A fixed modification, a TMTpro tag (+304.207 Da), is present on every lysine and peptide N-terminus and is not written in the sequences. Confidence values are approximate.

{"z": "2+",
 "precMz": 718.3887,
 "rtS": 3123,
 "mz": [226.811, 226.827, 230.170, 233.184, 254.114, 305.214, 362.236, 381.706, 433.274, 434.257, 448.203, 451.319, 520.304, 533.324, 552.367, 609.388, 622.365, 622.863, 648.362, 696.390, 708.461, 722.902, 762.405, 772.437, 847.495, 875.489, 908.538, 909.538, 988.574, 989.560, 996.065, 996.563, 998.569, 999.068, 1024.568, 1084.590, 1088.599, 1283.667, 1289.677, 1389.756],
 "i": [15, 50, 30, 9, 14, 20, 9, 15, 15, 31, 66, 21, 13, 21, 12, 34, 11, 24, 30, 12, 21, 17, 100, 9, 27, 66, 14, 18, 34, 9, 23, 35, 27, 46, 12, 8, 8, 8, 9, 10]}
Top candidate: GASQNIIPSSTG (prob. 99%)
Molecular formula: C54[13C]7H103N15[15N]2O22 | Calculated monoisotopic mass: 1434.7639 Da | Precursor error: -0.7 ppm | Share of listed intensity explained: 40% | Cleavages seen: 7 of 11 | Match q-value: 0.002 | Neutral mass: 1434.763 Da
Fragment ions: 305.21: tag ion; 362.24: b1; 433.27: b2; 448.20: y5; 520.30: b3; 648.36: b4; 762.41: b5; 847.50: a6; 875.49: b6; 988.57: b7

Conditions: Protease used: trypsin. Acquisition was done on Orbitrap Fusion Lumos.